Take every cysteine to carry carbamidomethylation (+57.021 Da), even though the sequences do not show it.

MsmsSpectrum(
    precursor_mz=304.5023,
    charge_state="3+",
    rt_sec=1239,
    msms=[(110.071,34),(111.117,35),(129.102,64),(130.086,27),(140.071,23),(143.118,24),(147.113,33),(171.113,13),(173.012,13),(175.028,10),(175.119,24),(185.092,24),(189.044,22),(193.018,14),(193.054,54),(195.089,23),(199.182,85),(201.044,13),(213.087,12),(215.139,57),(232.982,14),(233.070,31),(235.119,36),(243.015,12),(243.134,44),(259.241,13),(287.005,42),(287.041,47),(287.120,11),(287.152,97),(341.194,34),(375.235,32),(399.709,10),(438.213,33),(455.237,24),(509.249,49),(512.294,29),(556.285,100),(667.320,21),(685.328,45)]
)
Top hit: IIETNGHK
Reliability: very high, 99%
Next best: nothing close
Mods: none; Monoisotopic mass: 910.4872 Da; Precursor error: -2.4 ppm; Protein: Serine/threonine-protein phosphatase 2A regulatory subunit B'' subunit alpha (PPP2R3A, Q06190); Protein's organism: Homo sapiens
Interpreted peaks: 556.285 = y5, 199.182 = a2, 129.102 = y1-H2O, 685.328 = y6, 110.071 = Imm-H, 341.194 = y3, 147.113 = y1, 438.213 = y4-NH3, 130.086 = y1-NH3, 455.237 = y4, 667.320 = y6-H2O, 399.709 = y7++

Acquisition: The sample derives from Homo sapiens. Enzyme: trypsin. Peptides were fragmented with HCD.